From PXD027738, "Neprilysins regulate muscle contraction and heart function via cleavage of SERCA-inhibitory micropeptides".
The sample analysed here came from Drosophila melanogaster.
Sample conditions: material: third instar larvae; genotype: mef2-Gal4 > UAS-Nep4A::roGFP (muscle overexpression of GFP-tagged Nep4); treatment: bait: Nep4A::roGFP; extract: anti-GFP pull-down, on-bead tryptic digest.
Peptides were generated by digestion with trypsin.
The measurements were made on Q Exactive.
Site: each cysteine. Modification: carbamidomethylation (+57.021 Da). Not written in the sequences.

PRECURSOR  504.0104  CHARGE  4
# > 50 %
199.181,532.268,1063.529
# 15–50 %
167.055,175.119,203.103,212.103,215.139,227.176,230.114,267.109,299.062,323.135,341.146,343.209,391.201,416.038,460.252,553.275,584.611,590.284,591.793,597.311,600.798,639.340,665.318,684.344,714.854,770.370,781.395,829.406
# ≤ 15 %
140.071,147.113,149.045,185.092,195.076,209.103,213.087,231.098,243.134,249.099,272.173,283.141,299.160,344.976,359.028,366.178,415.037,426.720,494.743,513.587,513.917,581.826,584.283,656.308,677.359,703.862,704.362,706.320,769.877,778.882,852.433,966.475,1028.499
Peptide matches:
  IIETQVEHPNAPSHSTPR - 0.99
Chemical formula: C86H137N27O29
Precursor mass error: +2.5 ppm
Cleavages seen: 15 of 17
Order taken from the database: S15-T16
Ion assignments:
y1	175.12
int. PS	185.09
a2	199.18
int. ET-CO	203.10
int. PN	212.10
int. ET-H2O	213.09
int. IE-CO	215.14
b2	227.18
int. TQ	230.11
int. ET	231.10
int. IE	243.13
int. EH-H2O	249.10
int. EH	267.11
y2	272.17
int. PNA	283.14
y5++	299.16
int. VEH	366.18
y7++	391.20
y8++	426.72
y4	460.25
y10++	532.27
y15+++	553.28
y11-H2O++	591.79
y5	597.31
y11++	600.80
y12-H2O++	656.31
y12++	665.32
y6	684.34
y13++	714.85
y14-H2O++	769.88
y14-NH3++	770.37
y14++	778.88
y7	781.40
y15++	829.41
y8	852.43
y9	966.48
y10	1063.53